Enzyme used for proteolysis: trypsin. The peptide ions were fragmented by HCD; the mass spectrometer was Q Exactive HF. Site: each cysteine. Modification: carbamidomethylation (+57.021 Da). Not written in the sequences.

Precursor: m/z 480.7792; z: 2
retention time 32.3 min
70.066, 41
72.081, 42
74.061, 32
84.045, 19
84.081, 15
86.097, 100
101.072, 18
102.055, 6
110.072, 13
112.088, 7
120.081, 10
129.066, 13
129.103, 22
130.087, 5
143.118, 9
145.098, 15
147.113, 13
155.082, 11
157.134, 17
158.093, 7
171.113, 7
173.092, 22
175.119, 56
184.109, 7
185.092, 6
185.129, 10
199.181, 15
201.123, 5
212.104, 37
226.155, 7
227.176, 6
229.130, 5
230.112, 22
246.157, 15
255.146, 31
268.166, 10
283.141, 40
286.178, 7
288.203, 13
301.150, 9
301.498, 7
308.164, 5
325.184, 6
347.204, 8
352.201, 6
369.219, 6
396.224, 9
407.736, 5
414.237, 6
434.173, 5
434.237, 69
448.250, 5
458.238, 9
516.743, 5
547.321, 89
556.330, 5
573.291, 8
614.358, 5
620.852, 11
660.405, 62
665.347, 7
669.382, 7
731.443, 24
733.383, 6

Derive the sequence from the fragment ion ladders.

The precursor appears at m/z 480.7792 with charge 2+; its neutral mass is 959.544 Da.

y ladder from the C-terminus, baseline water + proton = 19.018:
y1 175.119: +156.101 = R
y2 246.157: +71.038 = A
y3 347.204: +101.047 = T
y4 434.237: +87.033 = S
y5 547.321: +113.084 = L/I
y6 660.405: +113.084 = L/I
y7 731.443: +71.038 = A
What remains between the final y ion and the whole peptide (MH+)? 229.11 = a gap that fits Q + T (order open)

b series | from N-terminus | start H+ (1.007):
b(n) 129.066: +128.059 = a gap that fits Q, or A + G (order open)
b(n) 230.112: +101.046 = T
b(n) 301.150: +71.038 = A
b(n) 414.237: +113.087 = L/I
b(n) 614.358: +200.121 = a gap that fits L/I + S, or T + V (order open)
From the last b ion up to MH+ less water: 328.18 = a gap, left open

Together the steps give [128.059 Da]TALLSTAR, with each open stretch written as its mass. Mass does not tell L from I, so L stands for either.

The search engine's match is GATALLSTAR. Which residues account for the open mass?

Gap 128.059 -> GA (128.059)
The peptide's calculated mass is 959.540 Da.

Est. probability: 99%
Matched peaks: 74.06 (immonium T); 86.10 (immonium L/I); 101.07 (a2); 112.09 (immonium R-NH3); 129.07 (b2); 145.10 (int. AT-CO); 155.08 (int. AT-H2O); 157.13 (int. AL-CO); 158.09 (y1-NH3); 173.09 (int. AT); 175.12 (y1); 185.13 (int. AL); 199.18 (int. LL-CO); 201.12 (int. LS); 212.10 (b3-H2O); 227.18 (int. LL); 229.13 (y2-NH3); 230.11 (b3); 246.16 (y2); 268.17 (int. TAL-H2O); 283.14 (b4-H2O); 286.18 (int. TAL); 301.15 (b4); 347.20 (y3); 396.22 (b5-H2O); 414.24 (b5); 434.24 (y4); 547.32 (y5); 614.36 (b7); 660.41 (y6); 731.44 (y7)